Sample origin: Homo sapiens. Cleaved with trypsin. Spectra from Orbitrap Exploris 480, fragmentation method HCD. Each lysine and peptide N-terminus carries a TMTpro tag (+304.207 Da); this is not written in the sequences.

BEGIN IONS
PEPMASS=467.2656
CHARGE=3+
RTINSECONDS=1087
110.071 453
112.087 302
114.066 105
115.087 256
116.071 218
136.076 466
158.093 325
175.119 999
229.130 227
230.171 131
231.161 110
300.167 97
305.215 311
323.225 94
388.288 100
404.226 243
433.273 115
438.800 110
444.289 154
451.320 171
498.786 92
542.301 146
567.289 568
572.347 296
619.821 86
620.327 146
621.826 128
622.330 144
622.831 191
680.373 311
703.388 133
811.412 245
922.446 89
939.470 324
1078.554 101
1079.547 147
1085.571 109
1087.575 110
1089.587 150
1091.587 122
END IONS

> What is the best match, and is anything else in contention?
RQMIYSAAR - 0.99

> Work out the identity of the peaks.
175.119 = y1+, 404.226 = y4+, 567.289 = y5+, 680.373 = y6+, 811.412 = y7+, 939.470 = y8+, 231.161 = b1++, 498.786 = b5++, 542.301 = b6++, 158.093 = y1-NH3+, 229.130 = y2-NH3+, 300.167 = y3-NH3+, 922.446 = y8-NH3+, 572.347 = b2-NH3+, 703.388 = b3-NH3+, 112.087 = R-NH3 immonium, 136.076 = Y immonium, 305.215 = intact tag

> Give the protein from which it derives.
Protein PRRC1 (PRRC1, Q96M27), residues 422 to 430.

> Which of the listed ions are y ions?
y1, y4, y5, y6, y7 and y8.

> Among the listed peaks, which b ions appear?
b1, b5 and b6.